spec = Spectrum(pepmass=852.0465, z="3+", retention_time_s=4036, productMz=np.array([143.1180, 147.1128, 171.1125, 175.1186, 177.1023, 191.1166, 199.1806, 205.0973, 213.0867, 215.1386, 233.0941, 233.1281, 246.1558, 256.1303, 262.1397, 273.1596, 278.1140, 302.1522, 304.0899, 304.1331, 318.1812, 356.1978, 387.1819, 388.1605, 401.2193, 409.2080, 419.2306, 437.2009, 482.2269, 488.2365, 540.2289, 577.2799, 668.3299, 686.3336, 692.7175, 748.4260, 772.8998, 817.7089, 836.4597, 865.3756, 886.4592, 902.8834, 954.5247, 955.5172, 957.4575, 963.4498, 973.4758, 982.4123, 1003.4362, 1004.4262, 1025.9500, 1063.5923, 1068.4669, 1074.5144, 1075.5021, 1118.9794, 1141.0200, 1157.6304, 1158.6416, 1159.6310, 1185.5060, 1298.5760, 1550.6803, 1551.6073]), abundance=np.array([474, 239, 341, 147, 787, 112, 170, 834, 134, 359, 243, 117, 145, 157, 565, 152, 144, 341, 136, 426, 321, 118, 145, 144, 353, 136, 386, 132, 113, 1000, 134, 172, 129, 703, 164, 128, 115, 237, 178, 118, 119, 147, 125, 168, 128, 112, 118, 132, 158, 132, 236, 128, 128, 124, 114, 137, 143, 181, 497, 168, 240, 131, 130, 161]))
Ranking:
- GFITMALNSC[+305.0682]HTSSLPTPEDK (prob. 80%)
Precursor neutral mass: 2553.118 Da
Annotation:
y1	147.1128
a2	177.1023
b2	205.0973
internal IT	215.1386
internal TM	233.0941
y2	262.1397
internal TMA	304.1331
b3	318.1812
b4-H2O	401.2193
b4	419.2306
y4	488.2365
internal PTPED	540.2289
y6-H2O	668.3299
y6	686.3336
y8	886.4592
y9	973.4758
y17++	1068.4669
y10	1074.5144
y18++	1118.9794

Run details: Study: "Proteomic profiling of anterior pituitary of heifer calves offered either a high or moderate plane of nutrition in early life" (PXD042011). Sample species: Bos taurus. The digesting enzyme was trypsin. Instrument: Q Exactive HF; fragmentation: HCD.